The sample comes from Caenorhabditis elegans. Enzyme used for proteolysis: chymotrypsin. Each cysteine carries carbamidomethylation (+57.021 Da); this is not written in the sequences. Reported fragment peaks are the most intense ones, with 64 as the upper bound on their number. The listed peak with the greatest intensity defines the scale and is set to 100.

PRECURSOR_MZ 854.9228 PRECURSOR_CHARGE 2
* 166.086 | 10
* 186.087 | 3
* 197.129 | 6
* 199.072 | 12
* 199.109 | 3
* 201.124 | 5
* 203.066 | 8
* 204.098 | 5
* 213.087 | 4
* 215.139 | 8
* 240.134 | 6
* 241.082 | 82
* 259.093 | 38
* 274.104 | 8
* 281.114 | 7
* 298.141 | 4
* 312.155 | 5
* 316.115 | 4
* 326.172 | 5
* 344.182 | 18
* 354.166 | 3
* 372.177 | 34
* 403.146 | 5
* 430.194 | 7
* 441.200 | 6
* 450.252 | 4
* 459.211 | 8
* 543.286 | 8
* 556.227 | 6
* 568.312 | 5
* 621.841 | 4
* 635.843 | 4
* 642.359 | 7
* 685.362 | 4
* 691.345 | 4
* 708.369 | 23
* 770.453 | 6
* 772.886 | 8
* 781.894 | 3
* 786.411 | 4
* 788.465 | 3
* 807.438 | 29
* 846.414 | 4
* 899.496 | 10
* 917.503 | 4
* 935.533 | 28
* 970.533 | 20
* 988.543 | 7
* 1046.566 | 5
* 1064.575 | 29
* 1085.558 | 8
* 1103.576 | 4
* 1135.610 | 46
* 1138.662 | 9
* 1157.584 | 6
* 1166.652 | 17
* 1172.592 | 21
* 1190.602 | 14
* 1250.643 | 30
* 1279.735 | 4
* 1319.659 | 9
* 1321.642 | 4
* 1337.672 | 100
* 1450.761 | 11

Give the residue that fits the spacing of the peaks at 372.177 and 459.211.
That is a gap of 87.034, so it matches serine (S) (residue mass 87.032).

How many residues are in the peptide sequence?
The peptide is 15 residues long.

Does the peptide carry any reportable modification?
Yes, acetylation on the N-terminus.

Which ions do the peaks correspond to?
166.086 = y(1) | 281.114 = y(2) | 708.369 = y(6) | 807.438 = y(7) | 935.533 = y(8) | 1064.575 = y(9) | 1135.610 = y(10) | 568.312 = y(10)²⁺ | 1250.643 = y(11) | 1337.672 = y(12) | 1450.761 = y(13) | 259.093 = b(2) | 372.177 = b(3) | 459.211 = b(4) | 1157.584 = b(10) | 635.843 = b(11)²⁺ | 691.345 = y(6)-NH3 | 1046.566 = y(9)-H2O | 1319.659 = y(12)-H2O | 781.894 = y(14)-NH3²⁺ | 241.082 = b(2)-H2O | 354.166 = b(3)-H2O | 441.200 = b(4)-H2O | 556.227 = b(5)-H2O | 344.182 = a(3) | 846.414 = precursor-NH3²⁺ | 201.124 = internal IS | 203.066 = internal SD | 274.104 = internal SDA | 316.115 = internal DAE | 403.146 = internal SDAE

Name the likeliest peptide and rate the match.
  [+42.0106]-SEISDAEKVRIASDF (confidence 0.99)

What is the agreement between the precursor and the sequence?
The computed m/z is 854.9230; the error is therefore -0.3 ppm.

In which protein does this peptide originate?
F-actin-capping protein subunit alpha (cap-1, P34685), residues 2 to 16.

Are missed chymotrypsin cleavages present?
Count: 0.